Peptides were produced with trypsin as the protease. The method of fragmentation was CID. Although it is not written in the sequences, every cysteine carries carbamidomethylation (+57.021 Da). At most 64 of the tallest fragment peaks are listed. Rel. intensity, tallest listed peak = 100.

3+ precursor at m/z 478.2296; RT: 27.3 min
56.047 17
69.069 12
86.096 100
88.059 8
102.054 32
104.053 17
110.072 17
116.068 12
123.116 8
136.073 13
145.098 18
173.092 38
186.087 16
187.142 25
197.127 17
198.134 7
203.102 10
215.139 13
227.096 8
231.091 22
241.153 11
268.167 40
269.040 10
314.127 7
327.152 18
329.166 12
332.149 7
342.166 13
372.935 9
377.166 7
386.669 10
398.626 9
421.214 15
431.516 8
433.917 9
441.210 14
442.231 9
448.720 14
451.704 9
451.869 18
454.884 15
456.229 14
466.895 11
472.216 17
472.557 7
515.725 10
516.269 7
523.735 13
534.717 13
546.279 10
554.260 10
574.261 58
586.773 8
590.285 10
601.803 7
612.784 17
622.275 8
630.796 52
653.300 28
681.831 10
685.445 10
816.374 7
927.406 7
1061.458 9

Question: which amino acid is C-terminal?
R (arginine).

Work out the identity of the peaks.
imm. L/I 86.096, imm. E 102.054, imm. H 110.072, imm. Y 136.073, a2 145.098, b2 173.092, internal TL-H2O 197.127, internal TL 215.139, b3-H2O 268.167, y5++ 327.152, internal TET 332.149, precursor-H2O+++ 472.216, precursor-NH3+++ 472.557, b5 516.269, y8++ 523.735, y9++ 574.261, y10-NH3++ 622.275, y10++ 630.796, y5 653.300, y6 816.374

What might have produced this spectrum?
ATLTETYPDHER
Confidence: 99%

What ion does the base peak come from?
Peak at m/z 86.096, assigned imm. L/I: the immonium ion of leucine or isoleucine.

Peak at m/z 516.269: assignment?
m/z 516.269 represents b5, namely the first 5 residues (ATLTE), charge 1+.